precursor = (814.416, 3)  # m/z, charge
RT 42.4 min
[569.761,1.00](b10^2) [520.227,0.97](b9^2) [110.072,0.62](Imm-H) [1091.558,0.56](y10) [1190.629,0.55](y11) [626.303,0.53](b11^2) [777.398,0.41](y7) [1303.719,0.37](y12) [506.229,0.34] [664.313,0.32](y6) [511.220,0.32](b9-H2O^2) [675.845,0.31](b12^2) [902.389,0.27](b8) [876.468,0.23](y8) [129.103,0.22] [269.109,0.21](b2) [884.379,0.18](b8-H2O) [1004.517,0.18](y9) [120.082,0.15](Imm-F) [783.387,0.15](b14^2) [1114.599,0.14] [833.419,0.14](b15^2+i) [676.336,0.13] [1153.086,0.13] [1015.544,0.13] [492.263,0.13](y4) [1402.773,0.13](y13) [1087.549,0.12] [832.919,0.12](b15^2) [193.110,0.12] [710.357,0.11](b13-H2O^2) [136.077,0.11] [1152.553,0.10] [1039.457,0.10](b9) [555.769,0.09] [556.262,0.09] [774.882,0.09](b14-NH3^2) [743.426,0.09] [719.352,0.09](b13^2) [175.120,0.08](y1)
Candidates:
1. HMNDVFASHVIVSQVLGDVMSR | 99%
Modified residues: none
Elemental formula: C105H169N31O32S2
Matched intensity: 82%
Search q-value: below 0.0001
Protein: Chemotaxis protein (C3Y92_18245, A0A4P6HP75)
Residues whose order the peaks leave open: H1-M2, N3-S8, G17-D18, V19-S21

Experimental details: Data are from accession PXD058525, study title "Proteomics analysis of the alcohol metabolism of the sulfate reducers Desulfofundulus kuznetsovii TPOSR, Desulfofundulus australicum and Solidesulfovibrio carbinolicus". Experimental condition: material: cells; genotype: wild type; treatment: electron donor: methanol; dose: 20 mM; medium: sulfate basal medium with cobalt and vitamin B12; time: mid-exponential phase. The digesting enzyme was trypsin. The instrument was Orbitrap Exploris 480, and the fragmentation method was HCD.